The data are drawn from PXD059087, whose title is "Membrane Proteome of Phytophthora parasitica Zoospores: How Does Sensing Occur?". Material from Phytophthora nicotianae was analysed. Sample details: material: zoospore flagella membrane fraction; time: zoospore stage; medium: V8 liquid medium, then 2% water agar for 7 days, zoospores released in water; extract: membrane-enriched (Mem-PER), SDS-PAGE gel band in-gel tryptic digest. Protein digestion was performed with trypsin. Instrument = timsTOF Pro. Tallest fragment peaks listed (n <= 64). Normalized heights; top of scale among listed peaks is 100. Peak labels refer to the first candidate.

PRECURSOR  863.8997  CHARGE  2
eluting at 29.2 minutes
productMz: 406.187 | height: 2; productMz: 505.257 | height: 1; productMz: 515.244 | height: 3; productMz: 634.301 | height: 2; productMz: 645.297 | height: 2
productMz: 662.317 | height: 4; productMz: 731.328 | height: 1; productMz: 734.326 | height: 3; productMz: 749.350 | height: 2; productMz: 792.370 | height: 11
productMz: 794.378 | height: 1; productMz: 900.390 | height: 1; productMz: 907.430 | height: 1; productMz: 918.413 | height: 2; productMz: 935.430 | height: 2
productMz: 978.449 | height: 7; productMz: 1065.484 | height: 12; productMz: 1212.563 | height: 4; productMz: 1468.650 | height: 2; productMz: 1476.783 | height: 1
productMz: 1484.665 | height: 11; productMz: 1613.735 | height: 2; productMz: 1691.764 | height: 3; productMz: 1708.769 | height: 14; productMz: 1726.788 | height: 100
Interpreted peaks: 1726.788 = precursor; 1065.484 = y9; 1484.665 = y13; 792.370 = y7; 978.449 = y8; 662.317 = b6; 515.244 = b5; 734.326 = y13-NH3^2; 634.301 = y5; 749.350 = b7; 935.430 = b8; 406.187 = y3; 645.297 = b6-NH3; 907.430 = a8; 505.257 = y4
Proposed peptides: {"LETGNFSWGTEVC[Carbamidomethyl]AR": "high"}
PTMs: carbamidomethylation on C13; Precursor error: +3.9 ppm; Share of listed intensity explained: 84%; Backbone bonds with an ion: 8 of 14; Species: Phytophthora nicotianae; Neutral mass: 1725.785 Da; Residues whose order the peaks leave open: L1-E2, T3-N5, G9-T10, C13-R15